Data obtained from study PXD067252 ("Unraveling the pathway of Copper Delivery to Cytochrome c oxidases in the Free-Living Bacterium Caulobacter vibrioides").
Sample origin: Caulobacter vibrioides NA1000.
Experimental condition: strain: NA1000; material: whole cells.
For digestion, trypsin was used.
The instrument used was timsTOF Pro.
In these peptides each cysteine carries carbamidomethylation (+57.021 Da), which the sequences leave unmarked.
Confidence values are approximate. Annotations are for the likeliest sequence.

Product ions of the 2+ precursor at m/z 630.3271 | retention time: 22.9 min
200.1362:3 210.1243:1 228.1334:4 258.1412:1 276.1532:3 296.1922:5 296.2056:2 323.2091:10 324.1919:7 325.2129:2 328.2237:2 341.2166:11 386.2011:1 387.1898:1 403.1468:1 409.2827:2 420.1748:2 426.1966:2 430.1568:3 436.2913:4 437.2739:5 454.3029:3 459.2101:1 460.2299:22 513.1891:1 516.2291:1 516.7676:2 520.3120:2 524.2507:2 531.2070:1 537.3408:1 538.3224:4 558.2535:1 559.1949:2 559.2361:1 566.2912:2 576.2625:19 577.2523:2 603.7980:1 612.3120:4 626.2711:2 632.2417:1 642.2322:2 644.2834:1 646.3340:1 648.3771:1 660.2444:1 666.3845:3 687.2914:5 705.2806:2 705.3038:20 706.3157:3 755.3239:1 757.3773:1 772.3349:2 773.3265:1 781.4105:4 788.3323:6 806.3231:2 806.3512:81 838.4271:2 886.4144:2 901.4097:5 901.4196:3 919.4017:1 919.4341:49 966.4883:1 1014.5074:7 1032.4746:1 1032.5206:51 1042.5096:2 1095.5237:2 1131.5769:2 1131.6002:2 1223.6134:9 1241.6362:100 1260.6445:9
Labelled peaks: 276.15 [y2] | 576.26 [y5] | 705.30 [y6] | 806.35 [y7] | 919.43 [y8] | 460.23 [y8++] | 1032.52 [y9] | 516.77 [y9++] | 1131.60 [y10] | 566.29 [y10++] | 228.13 [b2] | 341.22 [b3] | 454.30 [b4] | 258.14 [y2-H2O] | 386.20 [y3-H2O] | 387.19 [y3-NH3] | 558.25 [y5-H2O] | 559.24 [y5-NH3] | 687.29 [y6-H2O] | 788.33 [y7-H2O] | 901.42 [y8-H2O] | 1014.51 [y9-H2O] | 210.12 [b2-H2O] | 323.21 [b3-H2O] | 324.19 [b3-NH3] | 436.29 [b4-H2O] | 437.27 [b4-NH3] | 537.34 [b5-H2O] | 538.32 [b5-NH3] | 666.38 [b6-H2O] | 781.41 [b7-H2O] | 838.43 [b8-H2O] | 966.49 [b9-H2O] | 1095.52 [b10-H2O] | 200.14 [a2] | 328.22 [int. ILT] | 403.15 [int. TEDG] | 430.16 [int. EDGQ] | 459.21 [int. LTED]
Leading candidate: QVILTEDGQEK
Reliability: very strong, 99%
Formula: C53H90N14O21
Theoretical neutral mass: 1258.6405 Da
Bond coverage: 7 of 10
Protein match: Protein translocase subunit SecA (secA, B8H392)
Protein positions: 260-270